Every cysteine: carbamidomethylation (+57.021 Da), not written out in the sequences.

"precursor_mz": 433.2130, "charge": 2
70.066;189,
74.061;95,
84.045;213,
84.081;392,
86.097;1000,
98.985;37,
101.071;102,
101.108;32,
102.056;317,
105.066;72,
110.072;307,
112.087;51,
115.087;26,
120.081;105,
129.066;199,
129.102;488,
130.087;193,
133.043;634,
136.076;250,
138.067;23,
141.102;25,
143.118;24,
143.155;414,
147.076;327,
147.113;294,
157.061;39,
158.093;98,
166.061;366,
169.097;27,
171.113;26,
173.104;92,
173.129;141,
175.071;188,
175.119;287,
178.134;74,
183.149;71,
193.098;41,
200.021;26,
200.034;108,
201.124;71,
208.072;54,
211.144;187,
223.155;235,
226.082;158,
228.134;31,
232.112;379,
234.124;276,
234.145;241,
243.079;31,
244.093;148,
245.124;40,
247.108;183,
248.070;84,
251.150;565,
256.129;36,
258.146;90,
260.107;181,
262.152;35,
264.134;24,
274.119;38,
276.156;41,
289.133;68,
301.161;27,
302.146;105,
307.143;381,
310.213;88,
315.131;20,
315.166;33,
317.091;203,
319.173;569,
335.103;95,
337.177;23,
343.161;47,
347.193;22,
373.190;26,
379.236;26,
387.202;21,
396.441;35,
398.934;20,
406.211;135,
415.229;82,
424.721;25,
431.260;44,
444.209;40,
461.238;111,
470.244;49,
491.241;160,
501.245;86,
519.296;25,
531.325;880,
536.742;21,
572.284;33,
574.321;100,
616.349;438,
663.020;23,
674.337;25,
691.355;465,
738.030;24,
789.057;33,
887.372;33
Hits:
- SSCVLGSR (near certain, 98%)
Error: -1.0 ppm
Bonds covered: 5 of 7
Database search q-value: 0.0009
Observed mass: 864.411 Da
Labelled peaks: 86.097 (L/I immonium), 112.087 (R-NH3 immonium), 133.043 (C(cam) immonium), 147.076 (a_2+), 157.061 (b_2-H2O+), 158.093 (y_1-NH3+), 175.071 (b_2+), 175.119 (y_1+), 245.124 (y_2-NH3+), 258.146 (internal LGS), 262.152 (y_2+), 301.161 (y_3-H2O+), 302.146 (y_3-NH3+), 317.091 (b_3-H2O+), 319.173 (y_3+), 335.103 (b_3+), 337.177 (y_6-H2O++), 373.190 (internal CVL), 415.229 (y_4-NH3+), 531.325 (y_5+), 691.355 (y_6+)

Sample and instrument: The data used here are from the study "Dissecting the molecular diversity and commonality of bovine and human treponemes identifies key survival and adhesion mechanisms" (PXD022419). The sample: organism: Treponema phagedenis; material: cell pellet. Peptides were produced with trypsin as the protease. The data come from Q Exactive.